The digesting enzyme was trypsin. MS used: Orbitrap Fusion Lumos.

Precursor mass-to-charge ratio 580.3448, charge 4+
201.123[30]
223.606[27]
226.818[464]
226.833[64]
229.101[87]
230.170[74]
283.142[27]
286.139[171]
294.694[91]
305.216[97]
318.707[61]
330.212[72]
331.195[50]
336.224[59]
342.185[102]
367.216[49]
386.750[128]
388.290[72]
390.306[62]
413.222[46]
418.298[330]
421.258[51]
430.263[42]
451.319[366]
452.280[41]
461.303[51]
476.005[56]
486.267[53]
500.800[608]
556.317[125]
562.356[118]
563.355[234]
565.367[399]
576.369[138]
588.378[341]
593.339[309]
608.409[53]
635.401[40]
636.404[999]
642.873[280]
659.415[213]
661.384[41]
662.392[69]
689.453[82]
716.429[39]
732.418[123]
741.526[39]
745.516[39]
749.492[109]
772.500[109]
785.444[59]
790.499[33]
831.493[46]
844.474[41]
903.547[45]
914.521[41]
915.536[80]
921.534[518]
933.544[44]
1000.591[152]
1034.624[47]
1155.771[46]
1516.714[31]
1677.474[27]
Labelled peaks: y1 +K(tmtpro) at 451.319, y2 +H at 588.378, y2++ at 294.694, y3 +A at 659.415, y3++ at 330.212, y4 +L at 772.500, y4++ at 386.750, y5 +M at 903.547, y6 +P at 1000.591, y6++ at 500.800, y8++ +GQ at 593.339, y9++ +V at 642.873, y12++ +GDI at 785.444, b1 +(tmtpro)-I at 418.298, b2 +F at 565.367, b3 +A at 636.404, b4 +I at 749.492, b6 +GD at 921.534, b7 +I at 1034.624, y7-NH3++ at 556.317, a1 at 390.306, a3 at 608.409, int(PM) at 229.101, int(GQP) at 283.142, int(IGD) at 286.139, int(PML) at 342.185, int(PMLA) at 413.222, cleaved tag at 305.216
Putative peptide: (tmtpro)-IFAIGDIVGQPMLAHK(tmtpro)
Est. probability: 99%
Mods: a TMTpro tag on the N-terminus and a TMTpro tag on K16; Elemental formula: C95[13C]14H178N22[15N]4O26S; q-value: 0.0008; Order not shown by the fragments: G5-D6, G9-Q10